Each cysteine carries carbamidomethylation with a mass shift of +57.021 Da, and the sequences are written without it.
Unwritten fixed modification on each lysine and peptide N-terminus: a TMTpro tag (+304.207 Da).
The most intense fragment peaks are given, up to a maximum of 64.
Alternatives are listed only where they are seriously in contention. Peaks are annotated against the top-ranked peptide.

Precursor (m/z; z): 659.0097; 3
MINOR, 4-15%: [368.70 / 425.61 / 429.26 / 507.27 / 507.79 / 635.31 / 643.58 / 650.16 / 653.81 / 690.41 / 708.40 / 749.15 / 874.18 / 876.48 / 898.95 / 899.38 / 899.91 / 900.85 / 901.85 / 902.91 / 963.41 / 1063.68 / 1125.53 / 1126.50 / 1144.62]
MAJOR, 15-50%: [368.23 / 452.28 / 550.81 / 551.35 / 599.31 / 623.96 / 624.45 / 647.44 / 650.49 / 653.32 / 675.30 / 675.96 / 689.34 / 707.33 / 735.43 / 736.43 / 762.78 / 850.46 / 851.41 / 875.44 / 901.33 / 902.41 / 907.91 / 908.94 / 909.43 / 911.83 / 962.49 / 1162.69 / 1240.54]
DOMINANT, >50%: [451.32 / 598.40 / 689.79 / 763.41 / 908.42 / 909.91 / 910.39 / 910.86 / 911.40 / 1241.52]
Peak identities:
b7-H2O++	429.26
y1	451.32
y1 isotope	452.28
y5++	507.27
y6++	550.81
y2	598.40
y2 isotope	599.31
y8++	635.31
parent-H2O+++	653.32
b11++	689.79
b5	707.33
b5 isotope	708.40
y3	735.43
y3 isotope	736.43
b12++	762.78
y4	850.46
b7	875.44
b7 isotope	876.48
b8	962.49
b8 isotope	963.41
b9	1125.53
b10	1240.54
Proposed peptides: {"GNSSGPASYDHFK": 0.99}
Formula: C75[13C]14H133N19[15N]4O27 | Calculated monoisotopic mass: 1974.0092 Da | Precursor error: -1.0 ppm | Species: Streptomyces formicae | Neutral mass: 1974.007 Da

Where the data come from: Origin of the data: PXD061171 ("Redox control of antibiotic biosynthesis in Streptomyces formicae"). Species of origin: Streptomyces formicae. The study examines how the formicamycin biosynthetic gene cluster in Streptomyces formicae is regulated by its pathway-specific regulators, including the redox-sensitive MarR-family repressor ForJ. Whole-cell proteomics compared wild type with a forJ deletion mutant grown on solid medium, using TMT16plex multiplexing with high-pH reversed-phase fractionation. Sample conditions: material: whole-cell biomass; medium: SFM agar; time: 5 days growth. Proteins were subjected to digestion with trypsin. Measured on Orbitrap Eclipse (CID). Fragment masses are of low resolution, good to about 0.5 m/z.